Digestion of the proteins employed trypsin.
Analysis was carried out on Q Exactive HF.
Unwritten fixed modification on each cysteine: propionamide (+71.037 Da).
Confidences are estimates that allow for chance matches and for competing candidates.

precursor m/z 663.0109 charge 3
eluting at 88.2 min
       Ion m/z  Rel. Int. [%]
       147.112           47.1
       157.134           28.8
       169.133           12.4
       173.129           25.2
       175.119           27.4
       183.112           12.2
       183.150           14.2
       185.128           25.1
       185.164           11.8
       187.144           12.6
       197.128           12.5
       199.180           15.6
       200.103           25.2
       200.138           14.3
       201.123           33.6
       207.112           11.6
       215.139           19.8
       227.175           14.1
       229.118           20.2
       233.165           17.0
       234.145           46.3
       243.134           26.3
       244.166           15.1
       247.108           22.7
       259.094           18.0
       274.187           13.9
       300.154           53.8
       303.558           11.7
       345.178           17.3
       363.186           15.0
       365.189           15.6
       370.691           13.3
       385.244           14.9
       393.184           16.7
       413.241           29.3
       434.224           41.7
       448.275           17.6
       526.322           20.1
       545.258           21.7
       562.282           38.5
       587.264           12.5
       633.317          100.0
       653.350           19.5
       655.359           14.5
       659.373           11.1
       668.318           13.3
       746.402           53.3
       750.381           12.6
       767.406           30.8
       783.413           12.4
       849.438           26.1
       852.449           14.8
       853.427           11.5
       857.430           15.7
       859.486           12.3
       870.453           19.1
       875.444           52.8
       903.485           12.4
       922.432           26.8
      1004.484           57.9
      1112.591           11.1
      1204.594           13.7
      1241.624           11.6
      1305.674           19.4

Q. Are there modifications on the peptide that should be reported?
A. No, nothing to report.

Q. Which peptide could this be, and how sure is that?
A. LADLLEQSLEELAQAESK
Certainty: almost certain, 99%

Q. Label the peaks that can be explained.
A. y1 (147.112); y2 (234.145); y3 (363.186); y4 (434.224); y5 (562.282); y6 (633.317); y7 (746.402); y8 (875.444); y9 (1004.484); y11 (1204.594); b2 (185.128); b3 (300.154); b4 (413.241); b5 (526.322); b6 (655.359); b7 (783.413); b8 (870.453); b10 (1112.591); b11 (1241.624); y3-18 (345.178); y5-17 (545.258); y7-17^2 (365.189); y8-18 (857.430); b8-18 (852.449); b8-17 (853.427); a2 (157.134); a4 (385.244); SL-28 internal (173.129); SL-18 internal (183.112); LL-28 internal (199.180); AQ internal (200.103); SL internal (201.123); LE-28 internal (215.139); LL internal (227.175); DL internal (229.118); LE internal (243.134); EE internal (259.094)

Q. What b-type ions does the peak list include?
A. b2, b3, b4, b5, b6, b7, b8, b10 and b11.

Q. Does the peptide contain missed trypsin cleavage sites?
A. None were missed.